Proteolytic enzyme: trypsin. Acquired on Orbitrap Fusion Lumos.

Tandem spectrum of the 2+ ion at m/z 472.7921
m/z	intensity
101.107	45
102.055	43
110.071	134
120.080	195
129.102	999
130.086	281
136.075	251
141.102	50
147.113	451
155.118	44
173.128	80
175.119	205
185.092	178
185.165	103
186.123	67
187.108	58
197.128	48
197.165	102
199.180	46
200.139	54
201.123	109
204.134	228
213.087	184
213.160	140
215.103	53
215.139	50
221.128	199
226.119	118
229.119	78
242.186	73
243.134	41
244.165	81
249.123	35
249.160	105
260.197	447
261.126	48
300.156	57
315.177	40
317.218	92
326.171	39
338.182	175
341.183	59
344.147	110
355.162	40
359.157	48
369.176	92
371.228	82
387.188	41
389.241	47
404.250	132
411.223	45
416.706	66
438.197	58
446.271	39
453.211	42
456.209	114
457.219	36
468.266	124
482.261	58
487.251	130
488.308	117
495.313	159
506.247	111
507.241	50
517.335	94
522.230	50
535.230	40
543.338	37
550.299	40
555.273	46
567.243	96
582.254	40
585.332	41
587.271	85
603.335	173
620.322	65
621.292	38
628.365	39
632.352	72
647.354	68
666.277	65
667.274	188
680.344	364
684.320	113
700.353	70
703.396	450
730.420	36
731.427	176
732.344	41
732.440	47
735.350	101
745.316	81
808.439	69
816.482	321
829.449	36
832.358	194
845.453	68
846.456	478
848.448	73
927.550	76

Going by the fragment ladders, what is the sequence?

The neutral mass calculated from the precursor m/z 472.7921 and charge 2+ is 943.570 Da.

y ladder, starting at 19.018 for water plus a proton, read from the C-terminus:
y1 147.113: +128.095 = K
y2 204.134: +57.021 = G
y3 317.218: +113.084 = L/I
y4 404.250: +87.032 = S
y5 517.335: +113.085 = L/I
y 703.396: +186.061 = a gap consistent with W, or A + D, or E + G
y 816.482: +113.086 = L/I
Beyond the last y ion, up to the whole peptide (MH+): 128.09 = K

b-ion ladder, read starting at the N-terminus, from a single proton (1.007):
b2 242.186: +241.179 = a gap consistent with K + L/I
b 628.365: +386.179 = an unread stretch
Whole peptide (MH+, less water) minus the last b ion: 298.20 = an unread stretch

What the steps support is KL[186.061 Da]LSLGK; they leave the rest open. L = Leu or Ile.

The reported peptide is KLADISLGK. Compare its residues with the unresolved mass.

Gap 186.061 -> AD (186.064)
Its calculated mass is 943.570 Da, and the precursor gives 943.570.

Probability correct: 0.99
Marked peaks: 101.107 a1, 129.102 y1-18, 130.086 y1-17, 147.113 y1, 186.123 y2-18, 187.108 y2-17, 204.134 y2, 242.186 b2, 300.156 internal LAD, 317.218 y3, 371.228 b7^2, 387.188 internal ADIS, 404.250 y4, 411.223 b4-17, 517.335 y5, 628.365 b6, 703.396 y7, 816.482 y8